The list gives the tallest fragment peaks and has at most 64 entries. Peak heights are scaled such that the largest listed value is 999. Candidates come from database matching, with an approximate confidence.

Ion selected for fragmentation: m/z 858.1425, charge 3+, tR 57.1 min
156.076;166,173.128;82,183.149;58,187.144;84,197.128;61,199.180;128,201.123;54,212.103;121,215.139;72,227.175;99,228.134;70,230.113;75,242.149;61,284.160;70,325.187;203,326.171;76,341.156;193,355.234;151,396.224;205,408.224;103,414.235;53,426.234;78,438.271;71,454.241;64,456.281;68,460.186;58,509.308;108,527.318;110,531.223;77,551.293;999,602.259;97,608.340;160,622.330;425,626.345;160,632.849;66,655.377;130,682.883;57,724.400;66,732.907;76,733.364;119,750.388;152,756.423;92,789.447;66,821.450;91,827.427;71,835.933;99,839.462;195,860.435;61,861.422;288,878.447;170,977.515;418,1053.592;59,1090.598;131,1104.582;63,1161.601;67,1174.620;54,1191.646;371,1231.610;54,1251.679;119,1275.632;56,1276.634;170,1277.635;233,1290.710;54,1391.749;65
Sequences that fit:
1. IIQTAQTTPVQTVTIVQQAPLGQH [very strong, 99%]
Calculated monoisotopic mass: 2571.4021 Da; Intensity explained: 74%; Bond coverage: 18 of 23
Peaks accounted for: 156.076 is y1, 341.156 is y3, 454.241 is y4, 551.293 is y5, 622.330 is y6, 750.388 is y7, 878.447 is y8, 977.515 is y9, 1090.598 is y10, 1191.646 is y11, 1290.710 is y12, 227.175 is b2, 355.234 is b3, 456.281 is b4, 527.318 is b5, 655.377 is b6, 756.423 is b7, 1053.592 is b10, 733.364 is y7-NH3, 861.422 is y8-NH3, 1174.620 is y11-NH3, 438.271 is b4-H2O, 509.308 is b5-H2O, 839.462 is b8-H2O, 199.180 is a2, 173.128 is int TV-CO, 187.144 is int TI-CO, 197.128 is int PV, 201.123 is int TV, 212.103 is int QT-H2O, 215.139 is int TI, 228.134 is int VQ, 230.113 is int QT, 242.149 is int IQ, 325.187 is int PVQ, 396.224 is int PLGQ, 414.235 is int IQTA, 426.234 is int TPVQ, 626.345 is int PVQTVT

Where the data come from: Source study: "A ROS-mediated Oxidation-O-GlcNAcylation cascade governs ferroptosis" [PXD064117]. Source species: Homo sapiens. Sample conditions: material: immunoprecipitated FOXK2 protein; extract: FOXK2 immunoprecipitation, S-Trap digest. Proteolysis was carried out with trypsin. The fragmentation method was HCD, and the measurements were made on Orbitrap Fusion Lumos.